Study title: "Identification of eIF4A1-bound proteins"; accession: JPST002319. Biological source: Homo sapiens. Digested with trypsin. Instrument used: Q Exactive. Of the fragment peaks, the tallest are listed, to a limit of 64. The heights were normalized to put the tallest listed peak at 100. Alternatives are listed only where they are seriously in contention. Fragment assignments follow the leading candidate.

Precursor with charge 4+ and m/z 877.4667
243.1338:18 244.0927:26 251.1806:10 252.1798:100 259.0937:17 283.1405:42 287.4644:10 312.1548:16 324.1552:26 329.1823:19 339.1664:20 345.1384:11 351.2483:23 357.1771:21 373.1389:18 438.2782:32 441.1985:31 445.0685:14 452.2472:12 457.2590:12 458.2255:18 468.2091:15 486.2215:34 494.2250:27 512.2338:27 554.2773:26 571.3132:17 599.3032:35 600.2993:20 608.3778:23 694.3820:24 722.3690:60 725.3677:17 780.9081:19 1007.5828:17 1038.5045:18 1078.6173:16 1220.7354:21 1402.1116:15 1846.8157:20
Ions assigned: [(252.1798, "y2"), (351.2483, "y3"), (438.2782, "y4"), (608.3778, "y6"), (1007.5828, "y10"), (1078.6173, "y11"), (244.0927, "b3"), (373.1389, "b4"), (486.2215, "b5"), (599.3032, "b6"), (468.2091, "b5-H2O"), (345.1384, "a4"), (458.2255, "a5"), (283.1405, "internal PAN"), (324.1552, "internal PPE"), (329.1823, "internal LSQ"), (339.1664, "internal NLE-H2O"), (357.1771, "internal NLE"), (512.2338, "internal PPEST")]
Top candidate: GGEELLPPESTPIPANLSQNLEAAAATQVAVSVPK(+8) 90%
Chemical formula: C147[13C]6H252N38[15N]2O53
Matched intensity: 55%
Species: Homo sapiens
Neutral mass: 3505.838 Da
Residues whose order the peaks leave open: G1-E3, P7-A24, A26-V29, A30-V31, P34-K35